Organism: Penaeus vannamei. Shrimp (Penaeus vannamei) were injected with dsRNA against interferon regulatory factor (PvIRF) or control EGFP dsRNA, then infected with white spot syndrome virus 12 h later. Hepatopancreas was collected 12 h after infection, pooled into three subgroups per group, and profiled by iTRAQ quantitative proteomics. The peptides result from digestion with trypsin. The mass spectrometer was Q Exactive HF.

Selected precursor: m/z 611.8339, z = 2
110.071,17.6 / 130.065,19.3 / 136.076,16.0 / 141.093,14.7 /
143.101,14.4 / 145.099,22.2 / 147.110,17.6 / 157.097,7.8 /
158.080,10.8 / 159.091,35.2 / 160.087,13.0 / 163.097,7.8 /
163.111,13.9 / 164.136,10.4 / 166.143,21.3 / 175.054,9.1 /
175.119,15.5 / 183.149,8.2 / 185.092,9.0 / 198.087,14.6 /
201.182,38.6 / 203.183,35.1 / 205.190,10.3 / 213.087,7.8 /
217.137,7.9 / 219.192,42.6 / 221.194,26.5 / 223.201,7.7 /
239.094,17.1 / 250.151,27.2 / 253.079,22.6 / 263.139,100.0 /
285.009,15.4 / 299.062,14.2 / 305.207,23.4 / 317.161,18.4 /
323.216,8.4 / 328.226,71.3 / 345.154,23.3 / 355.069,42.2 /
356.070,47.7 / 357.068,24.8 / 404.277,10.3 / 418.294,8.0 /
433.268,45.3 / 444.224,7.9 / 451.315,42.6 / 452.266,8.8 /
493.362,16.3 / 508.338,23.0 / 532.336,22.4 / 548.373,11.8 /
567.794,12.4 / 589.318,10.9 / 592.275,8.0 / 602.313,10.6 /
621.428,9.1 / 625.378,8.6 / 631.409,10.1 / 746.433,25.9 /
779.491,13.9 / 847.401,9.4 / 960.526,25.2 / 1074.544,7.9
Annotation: y2 (263.139), b1 (433.268), b2 (532.336), b3 (631.409), b4 (746.433), b6 (960.526)
Rank 1: [iTRAQ8plex]-QVVDVDPF
Posterior probability: 95%
Modified residues: an iTRAQ 8-plex tag on the N-terminus
Formula: C49[13C]7H87N12[15N]O17
Intensity explained: 18%
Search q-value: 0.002
Peptide ends: one end was not made by the enzyme